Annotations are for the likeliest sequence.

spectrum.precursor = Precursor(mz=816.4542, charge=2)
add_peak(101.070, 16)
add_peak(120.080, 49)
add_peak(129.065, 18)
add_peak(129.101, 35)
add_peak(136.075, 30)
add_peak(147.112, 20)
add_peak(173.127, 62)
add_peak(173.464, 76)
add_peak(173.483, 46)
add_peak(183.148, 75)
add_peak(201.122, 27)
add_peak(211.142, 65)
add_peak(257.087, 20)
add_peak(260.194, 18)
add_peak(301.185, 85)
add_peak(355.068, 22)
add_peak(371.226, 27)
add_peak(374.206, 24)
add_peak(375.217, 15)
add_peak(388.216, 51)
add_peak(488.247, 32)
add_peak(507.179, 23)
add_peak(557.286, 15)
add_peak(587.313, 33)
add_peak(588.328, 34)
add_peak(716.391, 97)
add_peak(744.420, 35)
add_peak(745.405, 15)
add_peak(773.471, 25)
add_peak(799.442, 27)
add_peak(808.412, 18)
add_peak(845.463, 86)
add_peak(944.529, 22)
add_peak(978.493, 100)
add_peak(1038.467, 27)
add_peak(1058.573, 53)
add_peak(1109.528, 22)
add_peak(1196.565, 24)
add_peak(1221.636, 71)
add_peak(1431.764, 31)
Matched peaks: 129.101 = y_1-H2O, 136.075 = immonium Y, 147.112 = y_1, 173.127 = a_2, 183.148 = int IP-CO, 201.122 = b_2, 211.142 = int IP, 301.185 = y_3, 374.206 = int PLY, 388.216 = y_4, 488.247 = int PLYN, 587.313 = int PLYNV, 588.328 = y_6, 716.391 = y_14²⁺, 744.420 = y_8, 845.463 = y_9, 944.529 = y_10, 1058.573 = y_11, 1221.636 = y_12, 1431.764 = y_14
Call: SIPLYNVTGVSISPGK (99%)
Mods: none; Calculated monoisotopic mass: 1630.8930 Da; Mass error: +0.5 ppm; Explained intensity: 62%; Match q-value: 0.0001; Protein: Unconventional myosin-Id (ROHU_031326, A0A498LMR6); Residues: 850-865; Order not fixed by the main ion series: S1-I2, P3-L4, G9-V10, S11-I12, P14-G15

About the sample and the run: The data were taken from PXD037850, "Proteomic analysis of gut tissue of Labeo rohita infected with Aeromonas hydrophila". The sample under study is from Labeo rohita. Enzymatic digestion was performed using trypsin. Spectra from Orbitrap Fusion, fragmentation method HCD.